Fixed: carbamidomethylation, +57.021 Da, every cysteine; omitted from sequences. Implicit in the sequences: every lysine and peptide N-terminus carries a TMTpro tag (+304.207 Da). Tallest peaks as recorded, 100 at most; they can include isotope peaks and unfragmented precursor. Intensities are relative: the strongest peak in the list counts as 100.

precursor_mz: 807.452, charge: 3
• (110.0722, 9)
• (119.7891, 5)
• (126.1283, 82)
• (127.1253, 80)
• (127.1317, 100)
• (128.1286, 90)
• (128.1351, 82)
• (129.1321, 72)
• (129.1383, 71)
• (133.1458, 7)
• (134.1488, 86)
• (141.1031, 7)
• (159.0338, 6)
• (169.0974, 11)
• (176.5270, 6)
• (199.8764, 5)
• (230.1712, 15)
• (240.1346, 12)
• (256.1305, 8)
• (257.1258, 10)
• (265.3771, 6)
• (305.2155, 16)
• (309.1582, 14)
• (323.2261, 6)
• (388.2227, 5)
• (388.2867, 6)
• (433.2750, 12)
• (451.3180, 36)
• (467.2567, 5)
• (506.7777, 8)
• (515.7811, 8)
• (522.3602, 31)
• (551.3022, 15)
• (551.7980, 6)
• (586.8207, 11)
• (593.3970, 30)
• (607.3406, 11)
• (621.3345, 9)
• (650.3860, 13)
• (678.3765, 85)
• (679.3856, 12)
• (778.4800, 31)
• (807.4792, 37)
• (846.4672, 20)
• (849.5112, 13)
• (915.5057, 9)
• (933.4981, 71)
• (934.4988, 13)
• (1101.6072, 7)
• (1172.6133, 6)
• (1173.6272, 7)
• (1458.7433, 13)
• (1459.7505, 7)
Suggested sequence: QSSAPASPAASAAGLAGQAAK 99%
Chemical formula: C91[13C]14H176N26[15N]4O34
Monoisotopic mass: 2419.3316 Da
Share of listed intensity explained: 85%
Protein: Calcium/calmodulin-dependent protein kinase II gamma (Camk2g, A0A286YCW8)
Organism: Mus musculus
Precursor neutral mass: 2419.334 Da
Order taken from the database: P5-A6, P8-A10, S11-G14, G17-Q18
Annotation:
ion	m/z
tag reporter	126.1283
tag reporter	127.1253
tag reporter	127.1317
tag reporter	128.1286
tag reporter	128.1351
tag reporter	129.1321
tag reporter	129.1383
tag reporter	133.1458
tag reporter	134.1488
internal-AP-CO	141.1031
internal-AP	169.0974
internal-APA	240.1346
internal-SAP	256.1305
internal-AGQ	257.1258
cleaved tag	305.2155
b(1)	433.2750
y(1)	451.3180
y(2)	522.3602
y(3)	593.3970
b(3)	607.3406
a(4)	650.3860
b(4)	678.3765
b(4) M+1	679.3856
y(5)	778.4800
b(6)	846.4672
y(6)	849.5112
b(7)	933.4981
b(7) M+1	934.4988
b(10)	1172.6133
b(14)	1458.7433
b(14) M+1	1459.7505

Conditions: Organism(s): Mus musculus. Sample conditions: material: medial prefrontal cortex. Protease for the digest: trypsin. Run on Orbitrap Fusion Lumos.